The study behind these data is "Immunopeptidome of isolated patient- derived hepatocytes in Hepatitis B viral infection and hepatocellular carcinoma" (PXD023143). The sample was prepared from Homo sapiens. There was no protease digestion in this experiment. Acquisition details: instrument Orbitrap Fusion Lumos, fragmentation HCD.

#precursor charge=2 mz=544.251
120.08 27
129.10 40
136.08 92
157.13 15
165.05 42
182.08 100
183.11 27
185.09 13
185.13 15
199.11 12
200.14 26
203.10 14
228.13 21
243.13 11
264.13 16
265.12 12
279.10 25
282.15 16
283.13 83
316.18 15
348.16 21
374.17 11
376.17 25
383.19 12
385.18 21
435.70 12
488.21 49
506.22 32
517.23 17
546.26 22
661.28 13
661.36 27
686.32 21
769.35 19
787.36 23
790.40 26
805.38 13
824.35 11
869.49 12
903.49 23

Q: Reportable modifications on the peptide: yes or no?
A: No, none.

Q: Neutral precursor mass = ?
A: A neutral mass of 1086.487 Da follows from (m/z − 1.00728) × 2.

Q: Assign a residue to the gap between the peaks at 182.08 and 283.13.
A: Observed difference: 101.05. Matching residue: threonine (T). Residue mass: 101.05.

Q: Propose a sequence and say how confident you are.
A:
- QVYDPTTTY	very strong, 99%

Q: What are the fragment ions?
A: 182.08 y1+, 136.08 immonium Y, 283.13 y2+, 488.21 b4-H2O+, 506.22 b4+, 200.14 a2+, 279.10 internal YD, 787.36 b7-H2O+, 686.32 b6-H2O+, 228.13 b2+, 203.10 internal TT, 185.09 internal TT-H2O, 805.38 b7+, 265.12 y2-H2O+, 199.11 internal PT, 374.17 b3-NH3+

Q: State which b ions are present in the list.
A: b2, b4 and b7.

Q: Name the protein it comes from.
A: APOBEC1 complementation factor (A1CF, Q9NQ94), residues 333 to 341.